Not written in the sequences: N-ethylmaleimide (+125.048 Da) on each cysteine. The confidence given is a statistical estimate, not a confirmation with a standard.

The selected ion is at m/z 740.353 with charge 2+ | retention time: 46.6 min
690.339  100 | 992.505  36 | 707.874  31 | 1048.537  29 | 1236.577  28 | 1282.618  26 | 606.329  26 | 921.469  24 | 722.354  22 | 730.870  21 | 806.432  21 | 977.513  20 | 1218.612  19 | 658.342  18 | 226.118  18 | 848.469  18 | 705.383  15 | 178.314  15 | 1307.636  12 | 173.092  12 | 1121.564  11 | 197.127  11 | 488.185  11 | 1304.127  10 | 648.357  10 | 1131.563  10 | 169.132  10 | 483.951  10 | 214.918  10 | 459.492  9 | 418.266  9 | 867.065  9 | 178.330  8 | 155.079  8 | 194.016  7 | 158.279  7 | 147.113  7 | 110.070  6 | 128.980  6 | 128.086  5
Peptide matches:
  ATADEADTVSMQLK, probability 99%
Modified residues: none; Chemical formula: C60H102N16O25S; Calculated mass: 1478.6923 Da; Share of listed intensity explained: 28%; Bonds covered: 8 of 13; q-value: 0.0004
Peak annotations: y1 147.113; b2-H2O 155.079; b2 173.092; b3-H2O 226.118; y5 606.329; y7 806.432; y8 921.469; y9 992.505; y10 1121.564; y11 1236.577

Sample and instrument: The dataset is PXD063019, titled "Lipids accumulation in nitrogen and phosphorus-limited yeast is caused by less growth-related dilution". Species listed for the study: Yarrowia lipolytica and Rhodotorula toruloides. Experimental condition: strain: IFO0880; material: cells; method: label-free data-dependent acquisition, Orbitrap Fusion Lumos. Cleaved with trypsin. The peptide ions were fragmented by HCD.